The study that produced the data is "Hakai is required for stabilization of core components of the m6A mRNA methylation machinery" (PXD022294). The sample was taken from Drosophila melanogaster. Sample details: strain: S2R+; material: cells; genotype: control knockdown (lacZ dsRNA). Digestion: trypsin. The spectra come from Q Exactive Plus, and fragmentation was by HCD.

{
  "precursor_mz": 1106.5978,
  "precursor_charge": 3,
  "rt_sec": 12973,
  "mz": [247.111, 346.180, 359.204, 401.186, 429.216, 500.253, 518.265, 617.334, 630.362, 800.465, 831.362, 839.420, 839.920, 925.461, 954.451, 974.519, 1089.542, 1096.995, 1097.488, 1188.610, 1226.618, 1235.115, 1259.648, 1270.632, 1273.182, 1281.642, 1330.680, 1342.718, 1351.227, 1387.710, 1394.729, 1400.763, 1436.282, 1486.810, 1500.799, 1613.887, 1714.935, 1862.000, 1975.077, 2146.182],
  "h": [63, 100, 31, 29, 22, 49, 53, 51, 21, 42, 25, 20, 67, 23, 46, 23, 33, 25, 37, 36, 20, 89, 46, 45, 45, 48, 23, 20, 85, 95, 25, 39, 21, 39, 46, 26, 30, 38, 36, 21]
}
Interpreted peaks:
247.11,b2
346.18,b3
429.22,b4-H2O
500.25,b5-H2O
518.27,b5
617.33,b6
974.52,y8
1089.54,y9
1188.61,y10
1259.65,y11
1273.18,y24(2+)
1330.68,y12
1342.72,y26-NH3(2+)
1351.23,y26(2+)
1387.71,y13
1400.76,y27(2+)
1436.28,y28(2+)
1486.81,y29(2+)
1500.80,y14
1613.89,y15
1714.94,y16
1862.00,y17
1975.08,y18
Peptide: M[+15.9949]VVTAVGVNSQAGIIFTLLGAAVDEQEAEIKK
Probability: 99%
Formula: C146H245N37O48S | Theoretical neutral mass: 3316.7588 Da | Share of listed intensity explained: 62%